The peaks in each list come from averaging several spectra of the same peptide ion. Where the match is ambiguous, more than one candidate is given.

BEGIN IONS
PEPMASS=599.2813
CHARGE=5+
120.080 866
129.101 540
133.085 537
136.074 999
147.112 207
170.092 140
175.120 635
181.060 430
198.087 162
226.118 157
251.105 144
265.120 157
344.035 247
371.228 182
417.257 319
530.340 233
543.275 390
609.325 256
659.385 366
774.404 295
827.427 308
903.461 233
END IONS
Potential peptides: {"ELKNM[+15.9949]QDM[+15.9949]VEDYRNKYEDEINKR": "very likely"}
Modifications: oxidation on M5 and oxidation on M8; Chemical formula: C124H198N36O46S2; Bonds covered: 8 of 22; Protein match: Keratin, type II cytoskeletal 1 (KRT1, P04264); Taxon: Homo sapiens
Peak identities: y1 = 175.120 | y3 = 417.257 | y4 = 530.340 | y5 = 659.385 | y6 = 774.404 | y7 = 903.461 | y12³⁺ = 543.275 | b3 = 371.228 | immonium Y = 136.074

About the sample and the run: The sample derives from Homo sapiens. Fragmentation technique: HCD.